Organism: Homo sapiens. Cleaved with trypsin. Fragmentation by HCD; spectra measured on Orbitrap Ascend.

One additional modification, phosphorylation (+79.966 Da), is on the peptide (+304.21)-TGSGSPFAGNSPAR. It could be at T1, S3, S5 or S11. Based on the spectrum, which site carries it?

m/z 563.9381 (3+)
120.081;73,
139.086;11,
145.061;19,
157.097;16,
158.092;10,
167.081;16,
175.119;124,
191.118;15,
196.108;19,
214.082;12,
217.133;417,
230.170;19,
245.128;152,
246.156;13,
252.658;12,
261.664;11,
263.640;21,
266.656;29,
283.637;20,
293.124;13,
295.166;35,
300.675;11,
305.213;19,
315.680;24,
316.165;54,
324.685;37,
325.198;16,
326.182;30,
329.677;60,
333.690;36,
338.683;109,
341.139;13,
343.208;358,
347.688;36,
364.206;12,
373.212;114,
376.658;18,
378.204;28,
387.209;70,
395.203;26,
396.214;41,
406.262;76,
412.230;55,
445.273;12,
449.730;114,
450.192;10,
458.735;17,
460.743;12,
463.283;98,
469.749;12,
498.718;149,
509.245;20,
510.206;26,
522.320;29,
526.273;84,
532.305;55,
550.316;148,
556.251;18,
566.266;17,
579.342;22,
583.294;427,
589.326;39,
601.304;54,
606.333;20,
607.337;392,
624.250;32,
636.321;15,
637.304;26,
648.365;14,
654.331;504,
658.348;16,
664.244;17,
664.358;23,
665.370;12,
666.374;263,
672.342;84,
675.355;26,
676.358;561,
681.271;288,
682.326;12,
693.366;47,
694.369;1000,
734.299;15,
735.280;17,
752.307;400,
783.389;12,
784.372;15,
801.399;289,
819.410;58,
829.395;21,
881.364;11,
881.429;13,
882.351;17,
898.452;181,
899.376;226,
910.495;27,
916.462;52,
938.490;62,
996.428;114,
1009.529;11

The modification lies on S11, hence (+304.21)-TGSGSPFAGNS(+79.97)PAR. S11 fits y6 at 681.271, b5 at 694.369 and y7 at 752.307; the alternative, S5, fails to. b4 at 607.337, b5 at 694.369 and y7 at 752.307 will fit S11 but will not fit S3. Checked against b4 at 607.337, b5 at 694.369 and y7 at 752.307: S11 fits, no fit for T1.

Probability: 0.99
Identified fragments: 175.119 y1; 246.156 y2; 343.208 y3; 510.206 y4; 624.250 y5; 681.271 y6; 341.139 y6(2+); 752.307 y7; 376.658 y7(2+); 899.376 y8; 450.192 y8(2+); 996.428 y9; 498.718 y9(2+); 406.262 b1; 463.283 b2; 550.316 b3; 607.337 b4; 694.369 b5; 938.490 b7; 1009.529 b8; 158.092 y1-17; 325.198 y3-18; 326.182 y3-17; 412.230 y4-98; 526.273 y5-98; 263.640 y5-98(2+); 583.294 y6-98; 664.244 y6-17; 654.331 y7-98; 734.299 y7-18; 735.280 y7-17; 801.399 y8-98; 881.364 y8-18; 882.351 y8-17; 898.452 y9-98; 449.730 y9-98(2+); 445.273 b2-18; 532.305 b3-18; 589.326 b4-18; 676.358 b5-18; 522.320 a3; 579.342 a4; 666.374 a5; 910.495 a7; 145.061 int(GS); 217.133 int(PF-28); 245.128 int(PF); 316.165 int(PFA); 120.081 imm F; 305.213 cleaved tag